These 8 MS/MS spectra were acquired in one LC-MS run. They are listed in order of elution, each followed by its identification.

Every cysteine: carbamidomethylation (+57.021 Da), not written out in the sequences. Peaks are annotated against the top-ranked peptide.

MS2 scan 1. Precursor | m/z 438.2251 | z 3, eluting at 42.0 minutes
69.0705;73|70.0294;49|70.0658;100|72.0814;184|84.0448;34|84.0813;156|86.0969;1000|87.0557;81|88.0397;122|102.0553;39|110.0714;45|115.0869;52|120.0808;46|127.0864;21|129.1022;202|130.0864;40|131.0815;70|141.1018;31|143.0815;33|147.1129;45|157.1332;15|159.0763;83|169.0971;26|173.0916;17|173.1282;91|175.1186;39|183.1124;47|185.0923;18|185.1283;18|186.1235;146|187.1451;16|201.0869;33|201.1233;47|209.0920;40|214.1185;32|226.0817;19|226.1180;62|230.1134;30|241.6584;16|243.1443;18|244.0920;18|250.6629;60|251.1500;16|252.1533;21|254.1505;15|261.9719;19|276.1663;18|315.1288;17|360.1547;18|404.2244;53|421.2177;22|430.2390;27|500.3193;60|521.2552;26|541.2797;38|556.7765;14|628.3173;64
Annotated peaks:
72.08 imm V
84.04 imm E-H2O
86.10 imm L/I
87.06 imm N
102.06 imm E
110.07 imm H
115.09 int AA-CO
131.08 int SA-CO
143.08 int AA
159.08 int SA
173.09 int AE-CO
173.13 a2
175.12 y1
183.11 b2-H2O
186.12 int NV-CO
201.09 int AE
201.12 b2
214.12 int NV
226.08 int EN-H2O
230.11 int QT
244.09 int EN
254.15 b3-H2O
276.17 y2
315.13 int AEN
404.22 y3
421.22 y7++
521.26 y9++
541.28 y4
556.78 y10++
628.32 y5
Shortlist:
1. ISAAENVSHQTR | firm, 99%
Mods: none; Formula: C53H89N19O20; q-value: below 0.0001

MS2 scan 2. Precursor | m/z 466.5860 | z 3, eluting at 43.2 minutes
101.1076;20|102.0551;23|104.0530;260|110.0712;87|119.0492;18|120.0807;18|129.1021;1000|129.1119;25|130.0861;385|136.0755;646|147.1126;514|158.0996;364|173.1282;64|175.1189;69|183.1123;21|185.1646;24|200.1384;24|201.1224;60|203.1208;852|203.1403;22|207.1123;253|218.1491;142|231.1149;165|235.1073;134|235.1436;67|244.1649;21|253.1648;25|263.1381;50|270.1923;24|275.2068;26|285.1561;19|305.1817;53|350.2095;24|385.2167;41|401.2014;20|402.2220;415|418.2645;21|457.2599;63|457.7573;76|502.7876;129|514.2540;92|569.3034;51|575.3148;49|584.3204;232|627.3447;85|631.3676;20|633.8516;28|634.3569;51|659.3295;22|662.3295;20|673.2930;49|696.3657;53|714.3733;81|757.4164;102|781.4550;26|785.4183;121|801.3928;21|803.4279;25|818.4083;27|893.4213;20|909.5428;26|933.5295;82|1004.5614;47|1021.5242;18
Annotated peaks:
101.11 imm K
102.06 imm E
104.05 imm M
129.10 y1-H2O
130.09 y1-NH3
136.08 imm Y
147.11 y1
203.12 a2
207.11 int YA-CO
231.11 b2
235.11 int YA
235.14 int VY-CO
263.14 int VY
275.21 y2
502.79 y9++
575.31 y10-H2O++
584.32 y10++
631.37 y5
633.85 y11++
933.53 y8
1004.56 y9
Shortlist:
1. MVYASSKENLKK | firm, 99%
Mods: none; Formula: C61H104N16O19S; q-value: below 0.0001

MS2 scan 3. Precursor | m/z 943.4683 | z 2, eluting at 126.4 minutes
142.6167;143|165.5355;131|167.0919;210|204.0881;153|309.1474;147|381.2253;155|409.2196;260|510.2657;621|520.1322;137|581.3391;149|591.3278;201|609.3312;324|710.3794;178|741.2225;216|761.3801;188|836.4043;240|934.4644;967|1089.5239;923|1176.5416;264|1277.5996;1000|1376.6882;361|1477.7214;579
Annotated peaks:
381.23 a4
409.22 b4
510.27 b5
581.34 a6
591.33 b6-H2O
609.33 b6
710.38 b7
836.40 y15++
934.46 p-H2O++
1089.52 y9
1176.54 y10
1277.60 y11
1376.69 y12
1477.72 y13
Shortlist:
1. TIGHTVTSPEDTVCQLK | good, 90%
Mods: only the fixed ones; Formula: C79H132N22O29S; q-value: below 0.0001

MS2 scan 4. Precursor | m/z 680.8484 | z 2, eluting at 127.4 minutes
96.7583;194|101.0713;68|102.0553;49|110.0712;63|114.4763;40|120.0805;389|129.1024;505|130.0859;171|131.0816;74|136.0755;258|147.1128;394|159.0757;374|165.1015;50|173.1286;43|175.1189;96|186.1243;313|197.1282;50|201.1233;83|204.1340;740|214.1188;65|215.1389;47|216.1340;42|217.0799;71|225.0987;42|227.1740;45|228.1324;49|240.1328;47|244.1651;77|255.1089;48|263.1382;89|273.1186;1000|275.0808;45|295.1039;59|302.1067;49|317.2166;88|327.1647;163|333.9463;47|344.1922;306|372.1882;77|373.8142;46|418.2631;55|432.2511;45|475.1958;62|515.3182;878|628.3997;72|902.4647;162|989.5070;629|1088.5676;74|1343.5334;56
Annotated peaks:
129.10 y1-H2O
130.09 y1-NH3
131.08 a2
147.11 y1
159.08 b2
186.12 y2-H2O
197.13 int TI-H2O
204.13 y2
214.12 int NV
215.14 int TI
228.13 int NL
255.11 b3-H2O
273.12 b3
275.08 int CN
317.22 y3
344.19 a4
372.19 b4
418.26 y4
475.20 int SCNL
515.32 y5
628.40 y6
902.46 y8
989.51 y9
1088.57 y10
Shortlist:
1. TGNVSCNLPTIGK | firm, 99%
Mods: only the fixed ones; Formula: C56H97N17O20S; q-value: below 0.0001

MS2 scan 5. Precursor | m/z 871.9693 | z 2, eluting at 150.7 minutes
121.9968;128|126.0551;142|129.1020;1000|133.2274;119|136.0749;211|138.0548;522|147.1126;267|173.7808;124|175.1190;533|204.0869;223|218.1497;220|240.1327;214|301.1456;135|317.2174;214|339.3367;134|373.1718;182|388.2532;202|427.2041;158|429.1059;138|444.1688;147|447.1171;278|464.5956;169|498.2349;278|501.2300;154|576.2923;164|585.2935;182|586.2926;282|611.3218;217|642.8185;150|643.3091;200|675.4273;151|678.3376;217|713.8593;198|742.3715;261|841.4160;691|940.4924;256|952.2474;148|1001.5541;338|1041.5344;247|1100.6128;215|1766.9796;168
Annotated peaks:
129.10 y1-H2O
147.11 y1
218.15 y2
240.13 b2-H2O
317.22 y3
373.17 b3
388.25 y4
444.17 int EDQA
501.23 b4
586.29 b11++
642.82 b12++
643.31 b6
678.34 b13++
713.86 b14++
742.37 b7
1001.55 y10
1100.61 y11
Shortlist:
1. KEDQAAVDSQVIAAVAK | firm, 99%
Mods: none; Formula: C74H127N21O27; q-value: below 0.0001

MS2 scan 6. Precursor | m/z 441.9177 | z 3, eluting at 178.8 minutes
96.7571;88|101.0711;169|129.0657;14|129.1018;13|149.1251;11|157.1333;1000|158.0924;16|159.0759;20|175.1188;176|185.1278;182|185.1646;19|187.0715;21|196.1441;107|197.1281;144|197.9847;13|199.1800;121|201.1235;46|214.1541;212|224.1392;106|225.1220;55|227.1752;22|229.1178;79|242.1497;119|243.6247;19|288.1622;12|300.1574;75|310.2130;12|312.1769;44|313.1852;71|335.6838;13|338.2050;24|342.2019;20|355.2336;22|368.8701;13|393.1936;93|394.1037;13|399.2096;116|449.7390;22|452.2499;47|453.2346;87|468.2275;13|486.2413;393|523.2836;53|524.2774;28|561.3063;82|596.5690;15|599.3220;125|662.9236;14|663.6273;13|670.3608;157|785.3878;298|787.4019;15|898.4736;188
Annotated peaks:
101.07 imm Q
157.13 a2
158.09 y1-NH3
159.08 int DA-CO
175.12 y1
185.13 b2
187.07 int DA
199.18 int LI-CO
201.12 int LS
214.15 int IQ-CO
227.18 int LI
229.12 int ID
242.15 int IQ
243.62 y4++
312.18 y2
313.19 b3
335.68 y6++
342.20 int LID
355.23 int IQL
393.19 y7++
399.21 y3
449.74 y8++
468.23 y4-H2O
486.24 y4
561.31 y10-H2O++
599.32 y5
670.36 y6
785.39 y7
898.47 y8
Shortlist:
1. AIQLIDALSSHR | firm, 99%
Mods: none; Formula: C57H98N18O18; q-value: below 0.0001

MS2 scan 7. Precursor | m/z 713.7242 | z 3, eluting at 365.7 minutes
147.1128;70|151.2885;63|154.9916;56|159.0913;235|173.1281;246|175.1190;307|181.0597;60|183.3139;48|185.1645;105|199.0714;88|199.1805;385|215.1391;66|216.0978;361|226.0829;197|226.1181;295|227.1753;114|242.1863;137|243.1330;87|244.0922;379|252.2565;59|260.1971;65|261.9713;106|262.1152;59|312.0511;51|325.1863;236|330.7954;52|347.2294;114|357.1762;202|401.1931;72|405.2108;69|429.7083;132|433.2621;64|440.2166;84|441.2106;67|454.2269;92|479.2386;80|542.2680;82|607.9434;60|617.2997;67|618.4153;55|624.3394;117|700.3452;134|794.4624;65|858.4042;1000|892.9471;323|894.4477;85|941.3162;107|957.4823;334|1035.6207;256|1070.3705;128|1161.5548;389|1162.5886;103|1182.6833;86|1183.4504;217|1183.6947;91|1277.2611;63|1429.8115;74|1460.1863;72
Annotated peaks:
175.12 y1
199.18 a2
216.10 int GTG
226.12 int PQ
227.18 b2
242.19 int LK
325.19 int PQV
357.18 int DAIG
401.19 y7++
405.21 y3
429.71 y8++
433.26 b8++
440.22 int PQVD
479.24 y9++
542.27 y4
624.34 int PQVDAI
700.35 y6
794.46 b7
858.40 y8
892.95 y17++
957.48 y9
1035.62 b10
1161.55 y11
1182.68 b11
1183.69 b11 M+1
Shortlist:
1. ILKPQVDAIGFVGTGTHTER | firm, 99%
Mods: none; Formula: C95H155N27O29; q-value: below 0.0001

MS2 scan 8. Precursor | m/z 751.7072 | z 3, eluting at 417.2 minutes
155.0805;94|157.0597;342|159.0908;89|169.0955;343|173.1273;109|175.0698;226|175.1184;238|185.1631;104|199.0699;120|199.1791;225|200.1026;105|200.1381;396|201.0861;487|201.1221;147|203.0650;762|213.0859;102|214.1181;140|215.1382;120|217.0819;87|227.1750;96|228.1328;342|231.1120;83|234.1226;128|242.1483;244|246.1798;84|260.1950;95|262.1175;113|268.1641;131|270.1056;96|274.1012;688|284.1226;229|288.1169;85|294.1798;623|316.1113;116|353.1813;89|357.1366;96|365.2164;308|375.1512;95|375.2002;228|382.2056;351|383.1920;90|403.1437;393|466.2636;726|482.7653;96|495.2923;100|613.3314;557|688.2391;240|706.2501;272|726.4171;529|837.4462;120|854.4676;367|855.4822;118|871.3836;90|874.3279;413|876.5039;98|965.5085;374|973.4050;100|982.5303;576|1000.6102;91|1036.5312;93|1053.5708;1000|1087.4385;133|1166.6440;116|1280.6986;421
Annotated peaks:
169.10 int PA
175.07 a2
199.07 int ES-H2O
200.10 int AQ
200.14 int NL-CO
201.09 int AE
203.07 b2
213.09 int DP
214.12 int VN
217.08 int ES
228.13 int NL
242.15 int QL
268.16 int PAV
270.11 int AES-H2O
274.10 b3
284.12 int DPA
288.12 int AES
294.18 y2
316.11 int DAE
365.22 y3
375.15 a4
382.21 int PAVN
383.19 int DPAV
403.14 b4
466.26 y4
482.77 y8-H2O++
495.29 int PAVNL
613.33 y5
688.24 b7-H2O
706.25 b7
726.42 y6
837.45 y7-NH3
854.47 y7
874.33 b9
965.51 y8-NH3
973.41 b10
982.53 y8
1036.53 y9-NH3
1053.57 y9
1087.44 b11
1166.64 y10
1280.70 y11
Shortlist:
1. SDAESTDPAVNLAQQLFTAFK | firm, 99%
Mods: none; Formula: C99H153N25O35; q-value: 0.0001

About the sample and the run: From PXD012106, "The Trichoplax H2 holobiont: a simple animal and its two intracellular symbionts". Sample organism: Trichoplax sp. H2. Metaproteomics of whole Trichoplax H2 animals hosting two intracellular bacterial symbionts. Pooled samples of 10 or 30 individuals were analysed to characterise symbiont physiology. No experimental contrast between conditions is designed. Experimental condition: material: whole animals. Proteins were cut into peptides with trypsin. Fragmentation by HCD; spectra measured on Q Exactive.